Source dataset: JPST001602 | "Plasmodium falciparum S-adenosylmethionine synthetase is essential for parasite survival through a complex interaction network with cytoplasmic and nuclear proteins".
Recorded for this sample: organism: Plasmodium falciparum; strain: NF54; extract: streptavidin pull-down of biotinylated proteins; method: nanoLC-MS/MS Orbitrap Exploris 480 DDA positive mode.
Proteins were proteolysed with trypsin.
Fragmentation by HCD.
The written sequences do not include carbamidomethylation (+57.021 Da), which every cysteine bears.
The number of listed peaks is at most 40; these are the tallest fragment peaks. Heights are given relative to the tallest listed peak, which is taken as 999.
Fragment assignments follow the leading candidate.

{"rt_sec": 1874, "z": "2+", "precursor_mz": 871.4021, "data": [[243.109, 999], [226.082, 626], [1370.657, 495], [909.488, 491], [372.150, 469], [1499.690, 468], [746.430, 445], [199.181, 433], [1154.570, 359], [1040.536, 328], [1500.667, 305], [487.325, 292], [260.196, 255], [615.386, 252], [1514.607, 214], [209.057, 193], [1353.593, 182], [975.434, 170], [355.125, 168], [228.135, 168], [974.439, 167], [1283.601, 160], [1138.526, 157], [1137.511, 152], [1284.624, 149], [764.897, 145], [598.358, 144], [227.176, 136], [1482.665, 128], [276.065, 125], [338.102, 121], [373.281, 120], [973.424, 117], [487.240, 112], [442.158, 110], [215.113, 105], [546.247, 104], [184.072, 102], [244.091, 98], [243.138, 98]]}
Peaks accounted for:
y2: 260.20
y3: 373.28
y4: 487.33
y5: 615.39
y6: 746.43
y7: 909.49
y8: 1040.54
y9: 1154.57
y10: 1283.60
y11: 1370.66
y12: 1499.69
b2: 243.11
b3: 372.15
y5-NH3: 598.36
y11-NH3: 1353.59
y12-NH3: 1482.67
b2-NH3: 226.08
b3-NH3: 355.13
b4-NH3: 442.16
a2: 215.11
internal-LL-CO: 199.18
internal-LL: 227.18
internal-NL: 228.14
internal-EN: 244.09
Best candidate: NQESENMYMQNLLK
How sure: 99%
Next best: none
PTMs: none; Molecular formula: C72H116N20O26S2; Calculated mass: 1740.7811 Da; Error: +4.9 ppm; Cleavages seen: 11 of 13; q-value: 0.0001